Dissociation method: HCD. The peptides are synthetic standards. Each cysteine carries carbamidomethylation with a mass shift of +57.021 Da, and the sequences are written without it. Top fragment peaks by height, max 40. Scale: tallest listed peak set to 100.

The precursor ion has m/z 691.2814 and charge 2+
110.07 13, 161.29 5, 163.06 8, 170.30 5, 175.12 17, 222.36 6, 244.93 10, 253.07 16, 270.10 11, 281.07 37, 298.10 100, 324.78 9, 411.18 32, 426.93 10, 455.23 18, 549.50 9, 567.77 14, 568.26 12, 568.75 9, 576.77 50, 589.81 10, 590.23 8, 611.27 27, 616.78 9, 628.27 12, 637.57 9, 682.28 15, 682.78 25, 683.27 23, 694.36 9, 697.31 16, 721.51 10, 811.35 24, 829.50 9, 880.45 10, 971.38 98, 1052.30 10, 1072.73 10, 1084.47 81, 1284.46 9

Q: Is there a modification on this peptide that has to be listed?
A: No modifications to list.

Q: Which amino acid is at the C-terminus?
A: R, arginine.

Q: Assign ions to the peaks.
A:
b2: 298.10
y7: 971.38
y8: 1084.47
b3: 411.18
y9²⁺: 611.27
y6: 811.35
y1: 175.12
y5: 697.31
prec-H2O²⁺: 682.28
imm(H): 110.07
a2: 270.10

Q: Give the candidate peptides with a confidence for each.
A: {"CHLCNYACQR": "99%"}

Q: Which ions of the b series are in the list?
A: b2 and b3.